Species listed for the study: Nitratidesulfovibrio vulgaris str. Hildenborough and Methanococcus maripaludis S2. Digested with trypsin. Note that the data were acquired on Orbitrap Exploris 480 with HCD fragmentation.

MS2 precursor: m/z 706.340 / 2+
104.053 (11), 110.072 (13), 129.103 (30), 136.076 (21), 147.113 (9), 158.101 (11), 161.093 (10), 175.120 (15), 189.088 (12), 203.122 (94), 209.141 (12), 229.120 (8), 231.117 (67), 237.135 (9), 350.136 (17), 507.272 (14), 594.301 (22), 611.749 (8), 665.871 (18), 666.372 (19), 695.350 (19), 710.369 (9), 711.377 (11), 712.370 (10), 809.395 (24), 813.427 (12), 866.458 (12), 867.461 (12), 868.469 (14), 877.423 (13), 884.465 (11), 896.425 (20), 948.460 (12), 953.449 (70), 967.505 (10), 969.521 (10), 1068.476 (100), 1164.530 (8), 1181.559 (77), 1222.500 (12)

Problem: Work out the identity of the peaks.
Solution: 104.05 imm M | 161.09 internal TS-CO | 175.12 y1 | 189.09 internal TS | 203.12 a2 | 229.12 internal ID | 231.12 b2 | 507.27 y4 | 594.30 y5 | 695.35 y6 | 809.40 y7 | 896.43 y8 | 953.45 y9 | 1068.48 y10 | 1164.53 y11-NH3 | 1181.56 y11

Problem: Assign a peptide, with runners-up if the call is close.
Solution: MVIDGSNTSGFQR, 99%

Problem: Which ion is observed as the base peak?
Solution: m/z 1068.476 = y10; the last 10 residues (DGSNTSGFQR), charge 1+.